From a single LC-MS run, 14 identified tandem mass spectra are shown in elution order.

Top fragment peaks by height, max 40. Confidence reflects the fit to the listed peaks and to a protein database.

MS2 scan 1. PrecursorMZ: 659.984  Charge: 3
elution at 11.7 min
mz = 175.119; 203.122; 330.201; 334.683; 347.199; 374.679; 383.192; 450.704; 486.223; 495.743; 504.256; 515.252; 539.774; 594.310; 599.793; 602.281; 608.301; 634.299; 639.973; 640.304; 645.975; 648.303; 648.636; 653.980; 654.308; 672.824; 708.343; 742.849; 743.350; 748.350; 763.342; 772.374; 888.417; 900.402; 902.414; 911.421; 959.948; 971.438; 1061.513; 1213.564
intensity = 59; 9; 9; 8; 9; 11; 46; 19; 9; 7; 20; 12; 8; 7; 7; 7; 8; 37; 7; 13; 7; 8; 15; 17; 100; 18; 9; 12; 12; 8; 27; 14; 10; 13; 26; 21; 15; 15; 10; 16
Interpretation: RAHERDLEAHEAQMER
Estimated confidence: near certain, 99%
Molecular formula: C79H128N30O28S
Explained intensity: 80%
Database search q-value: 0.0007
Measured neutral mass: 1976.930 Da
Matched peaks: 654.31: precursor-NH3 3+, 175.12: y1, 383.19: b6 2+, 634.30: y5, 763.34: y6, 902.41: b15 2+, 911.42: y15 2+, 504.26: b8 2+, 450.70: y7 2+, 672.82: b11 2+, 653.98: precursor-H2O 3+, 1213.56: y10, 971.44: y8, 772.37: b13 2+, 900.40: y7, 743.35: y12 2+ isotope, 742.85: y12 2+, 374.68: b6-NH3 2+, 1061.51: b9-NH3, 708.34: b12 2+, 486.22: y8 2+, 539.77: b9 2+, 748.35: b6-NH3, 608.30: b10 2+, 495.74: b8-NH3 2+, 599.79: b10-NH3 2+

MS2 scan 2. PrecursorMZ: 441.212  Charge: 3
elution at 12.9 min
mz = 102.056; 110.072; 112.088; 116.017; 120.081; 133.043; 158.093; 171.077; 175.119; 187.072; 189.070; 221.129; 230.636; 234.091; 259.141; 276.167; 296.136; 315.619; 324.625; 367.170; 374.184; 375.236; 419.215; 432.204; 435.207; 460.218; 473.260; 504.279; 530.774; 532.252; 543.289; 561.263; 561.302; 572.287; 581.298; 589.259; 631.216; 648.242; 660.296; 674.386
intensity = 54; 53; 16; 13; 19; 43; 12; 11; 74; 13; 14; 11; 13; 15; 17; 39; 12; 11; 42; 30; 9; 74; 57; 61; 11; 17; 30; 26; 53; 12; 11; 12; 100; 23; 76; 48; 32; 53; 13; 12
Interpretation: C[Carbamidomethyl]TDRDIGEVTR
Estimated confidence: near certain, 99%
Molecular formula: C51H88N18O21S
Explained intensity: 67%
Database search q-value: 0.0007
Measured neutral mass: 1320.614 Da
Matched peaks: 561.30: y5, 581.30: y10 2+, 175.12: y1, 375.24: y3, 102.06: imm E, 648.24: b5, 530.77: y9 2+, 133.04: a1, 324.63: b5 2+, 276.17: y2, 631.22: b5-NH3, 473.26: y8 2+, 504.28: y4, 572.29: y10-H2O 2+, 259.14: y2-NH3, 112.09: imm R-NH3, 234.09: a2, 187.07: internal GE, 158.09: y1-NH3, 674.39: y6, 543.29: y5-H2O, 315.62: b5-H2O 2+, 435.21: precursor-H2O 3+

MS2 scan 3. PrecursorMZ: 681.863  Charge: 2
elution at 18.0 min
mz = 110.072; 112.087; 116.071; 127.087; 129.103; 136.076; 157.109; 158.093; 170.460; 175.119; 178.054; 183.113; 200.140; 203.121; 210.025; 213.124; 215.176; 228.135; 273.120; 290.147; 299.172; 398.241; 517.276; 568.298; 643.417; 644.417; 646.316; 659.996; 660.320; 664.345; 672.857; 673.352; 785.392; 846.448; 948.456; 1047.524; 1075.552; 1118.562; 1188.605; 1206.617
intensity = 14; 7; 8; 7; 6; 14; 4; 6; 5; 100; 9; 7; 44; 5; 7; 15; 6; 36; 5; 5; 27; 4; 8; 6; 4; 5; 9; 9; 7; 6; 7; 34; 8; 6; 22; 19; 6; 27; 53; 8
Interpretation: NLAVYREQVDR
Estimated confidence: near certain, 99%
Molecular formula: C58H95N19O19
Explained intensity: 77%
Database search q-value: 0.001
Measured neutral mass: 1361.711 Da
Matched peaks: 175.12: y1, 1188.61: b10, 200.14: a2, 228.14: b2, 673.35: precursor-NH3 2+, 299.17: b3, 1118.56: y9-NH3, 948.46: y7-NH3, 1047.52: y8-NH3, 136.08: imm Y, 646.32: y5, 785.39: y6-NH3, 517.28: y4, 112.09: imm R-NH3, 672.86: precursor-H2O 2+, 568.30: y9 2+, 846.45: b7, 158.09: y1-NH3, 273.12: y2-NH3, 290.15: y2, 398.24: b4, 157.11: y1-H2O

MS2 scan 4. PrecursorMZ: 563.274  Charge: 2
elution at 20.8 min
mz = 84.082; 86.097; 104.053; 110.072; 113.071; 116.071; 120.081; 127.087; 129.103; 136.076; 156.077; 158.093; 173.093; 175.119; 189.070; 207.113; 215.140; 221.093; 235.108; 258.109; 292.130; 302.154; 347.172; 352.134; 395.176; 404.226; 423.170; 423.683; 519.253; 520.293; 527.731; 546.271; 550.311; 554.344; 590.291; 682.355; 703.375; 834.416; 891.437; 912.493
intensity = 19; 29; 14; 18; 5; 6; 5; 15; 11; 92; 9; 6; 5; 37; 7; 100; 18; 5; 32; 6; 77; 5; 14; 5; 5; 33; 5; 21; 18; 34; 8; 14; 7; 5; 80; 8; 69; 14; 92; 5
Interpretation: AYGMIADQTR
Estimated confidence: near certain, 99%
Molecular formula: C47H76N14O16S
Explained intensity: 76%
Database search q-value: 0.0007
Measured neutral mass: 1124.533 Da
Matched peaks: 207.11: a2, 136.08: imm Y, 891.44: y8, 590.29: y5, 292.13: b3, 703.38: y6, 175.12: y1, 404.23: y3, 235.11: b2, 86.10: imm L/I, 519.25: y4, 104.05: imm M, 834.42: y7, 189.07: internal GM, 158.09: y1-NH3, 395.18: a4, 352.13: internal YGM, 221.09: internal YG, 302.15: internal GMI, 423.17: b4

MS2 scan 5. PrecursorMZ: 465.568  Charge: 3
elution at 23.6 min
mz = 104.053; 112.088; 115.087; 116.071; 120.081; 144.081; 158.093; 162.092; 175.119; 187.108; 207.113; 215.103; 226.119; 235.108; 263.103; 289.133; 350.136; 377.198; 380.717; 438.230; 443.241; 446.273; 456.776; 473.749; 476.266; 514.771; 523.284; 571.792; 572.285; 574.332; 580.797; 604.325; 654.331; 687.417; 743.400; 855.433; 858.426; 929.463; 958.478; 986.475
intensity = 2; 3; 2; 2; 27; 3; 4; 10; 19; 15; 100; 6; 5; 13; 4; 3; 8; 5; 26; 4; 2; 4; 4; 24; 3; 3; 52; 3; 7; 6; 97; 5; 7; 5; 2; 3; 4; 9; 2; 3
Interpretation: SFDVADRQVAMR
Estimated confidence: near certain, 99%
Molecular formula: C58H95N19O19S
Explained intensity: 90%
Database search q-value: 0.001
Measured neutral mass: 1393.682 Da
Matched peaks: 207.11: a2, 580.80: y10 2+, 523.28: y9 2+, 120.08: imm F, 380.72: y6 2+, 473.75: y8 2+, 175.12: y1, 187.11: internal DV-CO, 235.11: b2, 929.46: y8-NH3, 350.14: b3, 572.29: y10-NH3 2+, 654.33: y11 2+, 215.10: internal DV, 604.33: y5, 377.20: y3, 438.23: y7 2+, 858.43: y7-NH3, 158.09: y1-NH3, 263.10: internal FD, 289.13: y2-NH3, 571.79: y10-H2O 2+, 476.27: y4, 112.09: imm R-NH3, 514.77: y9-NH3 2+, 743.40: y6-NH3, 104.05: imm M

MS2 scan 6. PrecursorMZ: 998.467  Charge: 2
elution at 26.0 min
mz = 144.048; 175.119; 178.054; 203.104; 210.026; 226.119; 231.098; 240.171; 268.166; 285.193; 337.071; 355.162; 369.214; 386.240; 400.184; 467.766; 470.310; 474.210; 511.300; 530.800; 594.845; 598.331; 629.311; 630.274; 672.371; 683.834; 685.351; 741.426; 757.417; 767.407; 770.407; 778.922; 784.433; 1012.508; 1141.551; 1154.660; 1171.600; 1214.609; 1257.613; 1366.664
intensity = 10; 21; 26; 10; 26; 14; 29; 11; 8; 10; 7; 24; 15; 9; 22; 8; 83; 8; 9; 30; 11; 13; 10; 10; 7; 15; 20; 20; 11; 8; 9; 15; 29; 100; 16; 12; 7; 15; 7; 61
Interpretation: TELGNDPQEPNESDPVVR
Estimated confidence: very likely, 90%
Molecular formula: C82H130N24O34
Explained intensity: 53%
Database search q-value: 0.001
Measured neutral mass: 1994.919 Da
Matched peaks: 1012.51: y9, 470.31: y4, 1366.66: y12, 231.10: b2, 355.16: internal PQE, 400.18: internal LGND, 175.12: y1, 1141.55: y10, 683.83: y12 2+, 226.12: internal PQ, 630.27: b6, 203.10: a2, 672.37: y6

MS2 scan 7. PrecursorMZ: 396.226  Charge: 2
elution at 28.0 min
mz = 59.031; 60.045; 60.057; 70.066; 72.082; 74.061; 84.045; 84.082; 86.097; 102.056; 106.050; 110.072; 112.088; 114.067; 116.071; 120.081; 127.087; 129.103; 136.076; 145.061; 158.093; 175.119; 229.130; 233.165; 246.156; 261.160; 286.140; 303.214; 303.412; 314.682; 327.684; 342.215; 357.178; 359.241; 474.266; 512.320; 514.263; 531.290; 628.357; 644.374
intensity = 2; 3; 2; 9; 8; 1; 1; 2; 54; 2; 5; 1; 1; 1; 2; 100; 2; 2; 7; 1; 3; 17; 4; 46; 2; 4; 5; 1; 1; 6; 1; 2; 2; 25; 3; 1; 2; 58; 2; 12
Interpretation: FLGDLAR
Estimated confidence: near certain, 99%
Molecular formula: C36H58N10O10
Explained intensity: 85%
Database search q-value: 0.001
Measured neutral mass: 790.437 Da
Matched peaks: 120.08: imm F, 531.29: y5, 86.10: imm L/I, 233.17: a2, 359.24: y3, 175.12: y1, 644.37: y6, 286.14: internal LGD, 261.16: b2, 229.13: y2-NH3, 474.27: y4, 158.09: y1-NH3, 342.22: y3-NH3, 246.16: y2, 514.26: y5-NH3, 357.18: internal GDLA, 112.09: imm R-NH3

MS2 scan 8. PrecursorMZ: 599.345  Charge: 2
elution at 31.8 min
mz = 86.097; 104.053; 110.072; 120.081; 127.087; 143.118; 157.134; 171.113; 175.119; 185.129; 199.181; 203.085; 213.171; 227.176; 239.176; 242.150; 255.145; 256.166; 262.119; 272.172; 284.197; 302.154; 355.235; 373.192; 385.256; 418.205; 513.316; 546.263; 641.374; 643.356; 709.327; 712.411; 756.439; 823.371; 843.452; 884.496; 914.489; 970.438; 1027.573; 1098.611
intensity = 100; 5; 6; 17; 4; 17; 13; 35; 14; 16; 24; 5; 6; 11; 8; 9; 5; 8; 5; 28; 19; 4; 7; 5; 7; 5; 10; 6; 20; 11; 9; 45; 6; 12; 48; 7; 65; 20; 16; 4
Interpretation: VAIAMAQQLPR
Estimated confidence: near certain, 99%
Molecular formula: C52H92N16O14S
Explained intensity: 75%
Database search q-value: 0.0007
Measured neutral mass: 1196.675 Da
Matched peaks: 86.10: imm L/I, 914.49: y8, 843.45: y7, 712.41: y6, 171.11: b2, 272.17: y2, 641.37: y5, 284.20: b3, 143.12: a2, 1027.57: y9, 185.13: internal AI, 175.12: y1, 157.13: internal AI-CO, 513.32: y4, 242.15: internal QL, 256.17: internal AIA, 385.26: y3, 355.24: b4, 255.15: y2-NH3, 203.09: internal AM, 104.05: imm M, 1098.61: y10

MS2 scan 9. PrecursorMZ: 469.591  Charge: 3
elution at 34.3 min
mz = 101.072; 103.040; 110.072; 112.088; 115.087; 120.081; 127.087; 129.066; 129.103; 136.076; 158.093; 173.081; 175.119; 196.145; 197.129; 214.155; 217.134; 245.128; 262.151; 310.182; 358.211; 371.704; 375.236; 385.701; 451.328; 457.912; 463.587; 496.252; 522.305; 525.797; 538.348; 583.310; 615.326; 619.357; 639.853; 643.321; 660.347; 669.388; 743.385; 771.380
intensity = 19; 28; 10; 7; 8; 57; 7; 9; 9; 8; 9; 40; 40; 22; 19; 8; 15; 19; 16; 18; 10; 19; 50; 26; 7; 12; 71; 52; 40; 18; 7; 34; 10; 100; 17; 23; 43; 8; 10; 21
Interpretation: QLDRFQPFLSR
Estimated confidence: near certain, 99%
Molecular formula: C64H99N19O17
Explained intensity: 74%
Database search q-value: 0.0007
Measured neutral mass: 1405.751 Da
Matched peaks: 619.36: y5, 463.59: precursor-H2O 3+, 120.08: imm F, 496.25: b4-NH3, 375.24: y3, 660.35: b5, 522.31: y4, 175.12: y1, 583.31: y9 2+, 385.70: b6-H2O 2+, 643.32: b5-NH3, 771.38: b6-NH3, 101.07: a1, 245.13: y2-NH3, 310.18: y5 2+, 525.80: y8 2+, 639.85: y10 2+, 262.15: y2, 358.21: y3-NH3, 158.09: y1-NH3, 214.16: a2, 112.09: imm R-NH3

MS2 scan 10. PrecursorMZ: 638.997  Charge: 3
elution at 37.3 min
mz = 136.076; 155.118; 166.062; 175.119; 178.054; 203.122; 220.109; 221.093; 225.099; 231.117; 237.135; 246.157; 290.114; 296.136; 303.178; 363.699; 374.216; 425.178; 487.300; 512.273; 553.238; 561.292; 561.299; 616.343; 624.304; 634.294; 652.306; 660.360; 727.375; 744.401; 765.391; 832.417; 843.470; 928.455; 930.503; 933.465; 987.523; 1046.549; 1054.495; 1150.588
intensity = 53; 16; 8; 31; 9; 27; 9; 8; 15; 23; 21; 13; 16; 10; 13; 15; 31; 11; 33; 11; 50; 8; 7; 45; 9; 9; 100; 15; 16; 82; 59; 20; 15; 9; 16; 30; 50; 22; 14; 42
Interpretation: SHAEQVIYGSVQEIAQR
Estimated confidence: near certain, 99%
Molecular formula: C82H131N25O28
Explained intensity: 73%
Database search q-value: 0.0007
Measured neutral mass: 1913.969 Da
Matched peaks: 652.31: b6, 744.40: y6, 765.39: b7, 136.08: imm Y, 553.24: b5, 987.52: y9, 616.34: y5, 1150.59: y10, 487.30: y4, 374.22: y3, 175.12: y1, 727.38: y6-NH3, 930.50: y8, 843.47: y7, 363.70: y6-H2O 2+, 225.10: b2, 1054.50: b10-H2O, 303.18: y2, 425.18: b4, 296.14: b3, 928.46: b8, 634.29: b6-H2O, 221.09: internal YG

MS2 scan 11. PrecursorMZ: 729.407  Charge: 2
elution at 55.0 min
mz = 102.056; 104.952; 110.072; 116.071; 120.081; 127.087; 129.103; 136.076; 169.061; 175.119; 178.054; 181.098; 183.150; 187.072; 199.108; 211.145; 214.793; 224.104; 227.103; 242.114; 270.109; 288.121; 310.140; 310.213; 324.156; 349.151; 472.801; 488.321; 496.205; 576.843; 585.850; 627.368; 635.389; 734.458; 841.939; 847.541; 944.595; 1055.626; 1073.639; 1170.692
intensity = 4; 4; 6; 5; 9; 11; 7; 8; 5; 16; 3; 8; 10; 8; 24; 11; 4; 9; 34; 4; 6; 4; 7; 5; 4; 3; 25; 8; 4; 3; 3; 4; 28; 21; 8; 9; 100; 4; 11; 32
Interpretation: EGTPEPLVFTLVR
Estimated confidence: near certain, 99%
Molecular formula: C67H108N16O20
Explained intensity: 84%
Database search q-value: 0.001
Measured neutral mass: 1456.799 Da
Matched peaks: 944.60: y8, 227.10: internal PE, 1170.69: y10, 635.39: y5, 472.80: y8 2+, 199.11: internal TP, 734.46: y6, 175.12: y1, 211.15: internal PL, 1073.64: y9, 183.15: internal PL-CO, 120.08: imm F, 847.54: y7, 488.32: y4, 187.07: b2, 181.10: internal TP-H2O, 270.11: b3-H2O, 310.21: internal PLV, 169.06: b2-H2O, 1055.63: y9-H2O, 102.06: a1, 324.16: internal PEP, 627.37: y11-H2O 2+, 288.12: b3, 496.21: b5-H2O, 585.85: y10 2+, 576.84: y10-H2O 2+

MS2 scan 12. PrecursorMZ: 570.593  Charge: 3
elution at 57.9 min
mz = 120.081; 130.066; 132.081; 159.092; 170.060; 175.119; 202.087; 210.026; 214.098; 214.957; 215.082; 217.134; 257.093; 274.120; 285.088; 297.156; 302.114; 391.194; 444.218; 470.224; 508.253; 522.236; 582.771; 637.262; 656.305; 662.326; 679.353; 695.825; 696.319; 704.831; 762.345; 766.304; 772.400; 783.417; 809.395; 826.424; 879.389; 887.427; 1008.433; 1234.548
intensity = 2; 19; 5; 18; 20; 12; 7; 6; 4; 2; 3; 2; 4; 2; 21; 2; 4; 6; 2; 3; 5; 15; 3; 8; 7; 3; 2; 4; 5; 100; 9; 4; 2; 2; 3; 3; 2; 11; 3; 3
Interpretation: WDPFRELEDMSER
Estimated confidence: near certain, 99%
Molecular formula: C74H108N20O25S
Explained intensity: 61%
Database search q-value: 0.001
Measured neutral mass: 1708.757 Da
Matched peaks: 704.83: y11 2+, 159.09: imm W, 522.24: y4, 175.12: y1, 762.35: y12 2+, 637.26: y5, 656.31: y10 2+, 391.19: y3, 696.32: y11-NH3 2+, 766.30: y6, 302.11: b2, 695.83: y11-H2O 2+, 1008.43: y8, 582.77: y9 2+, 470.22: y11 3+, 772.40: internal PFRELE, 879.39: y7, 120.08: imm F, 274.12: a2

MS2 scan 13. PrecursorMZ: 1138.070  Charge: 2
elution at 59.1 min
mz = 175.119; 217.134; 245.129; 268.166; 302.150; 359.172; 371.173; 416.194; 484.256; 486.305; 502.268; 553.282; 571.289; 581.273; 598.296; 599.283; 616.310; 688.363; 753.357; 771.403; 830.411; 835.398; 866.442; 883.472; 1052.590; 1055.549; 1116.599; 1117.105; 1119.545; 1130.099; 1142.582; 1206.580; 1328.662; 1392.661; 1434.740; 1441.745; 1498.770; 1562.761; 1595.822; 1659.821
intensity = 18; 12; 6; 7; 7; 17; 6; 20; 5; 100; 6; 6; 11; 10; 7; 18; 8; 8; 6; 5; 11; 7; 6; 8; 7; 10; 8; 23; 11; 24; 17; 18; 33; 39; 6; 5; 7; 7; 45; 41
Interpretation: SLGPFNPGIWSGNIM[Oxidation]SDPTLR
Estimated confidence: near certain, 99%
Molecular formula: C101H155N27O31S
Explained intensity: 84%
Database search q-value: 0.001
Measured neutral mass: 2274.125 Da
Matched peaks: 486.31: y4, 1595.82: y15-CH4SO, 1659.82: y15, 1392.66: y12, 1328.66: y12-CH4SO, 416.19: internal GPFN, 1206.58: y11, 599.28: b6-NH3, 175.12: y1, 1142.58: y11-CH4SO, 359.17: internal PFN, 217.13: internal PF-CO, 1119.55: y10, 830.41: y15 2+, 1055.55: y10-CH4SO, 688.36: y6, 616.31: b6, 883.47: b9, 598.30: b6-H2O, 302.15: internal GPF, 1562.76: y14, 268.17: internal LGP, 1498.77: y14-CH4SO, 835.40: y7, 245.13: internal PF, 866.44: b9-NH3, 753.36: b8-NH3, 502.27: b5, 771.40: y7-CH4SO, 1441.75: y13-CH4SO, 484.26: b5-H2O

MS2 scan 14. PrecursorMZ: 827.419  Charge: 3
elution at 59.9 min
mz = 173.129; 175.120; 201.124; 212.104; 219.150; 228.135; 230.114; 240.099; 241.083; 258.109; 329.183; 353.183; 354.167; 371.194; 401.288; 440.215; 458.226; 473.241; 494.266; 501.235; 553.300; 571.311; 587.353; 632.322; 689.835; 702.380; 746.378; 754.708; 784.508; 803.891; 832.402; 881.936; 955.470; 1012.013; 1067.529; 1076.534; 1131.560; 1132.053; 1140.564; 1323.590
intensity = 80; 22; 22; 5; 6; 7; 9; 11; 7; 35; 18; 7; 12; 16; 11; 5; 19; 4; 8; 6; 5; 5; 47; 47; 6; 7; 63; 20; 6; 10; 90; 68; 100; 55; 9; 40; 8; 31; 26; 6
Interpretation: TVQELFVGDLDFEREDGELLR
Estimated confidence: near certain, 99%
Molecular formula: C109H170N28O38
Explained intensity: 92%
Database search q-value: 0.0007
Measured neutral mass: 2479.235 Da
Matched peaks: 955.47: y16 2+, 832.40: y14 2+, 173.13: a2, 881.94: y15 2+, 746.38: y12 2+, 1012.01: y17 2+, 587.35: y5, 632.32: y10 2+, 1076.53: y18 2+, 258.11: internal QE, 1132.05: y19-NH3 2+, 1140.56: y19 2+, 201.12: b2, 175.12: y1, 458.23: b4, 329.18: b3, 371.19: internal QEL, 401.29: y3, 240.10: internal QE-H2O, 803.89: y13 2+, 230.11: internal QE-CO, 1067.53: y18-H2O 2+, 494.27: y8 2+, 1131.56: y19-H2O 2+, 702.38: y6, 228.14: internal VQ, 353.18: internal QEL-H2O, 689.84: y11 2+, 440.22: b4-H2O, 553.30: b5-H2O, 571.31: b5

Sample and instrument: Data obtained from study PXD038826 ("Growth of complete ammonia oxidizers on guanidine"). Organism: Candidatus Nitrospira inopinata. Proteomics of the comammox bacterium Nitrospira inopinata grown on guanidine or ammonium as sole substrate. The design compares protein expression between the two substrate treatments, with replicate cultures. Cells lysed in urea/thiourea, reduced with DTT, alkylated with iodoacetamide, trypsin digested, desalted on C18 ZipTips; nanoLC-MS on Q Exactive HF, Orbitrap MS 350-1550 m/z at 120,000 resolution. Proteins were digested with trypsin. Note that the data were acquired on Q Exactive HF with HCD fragmentation.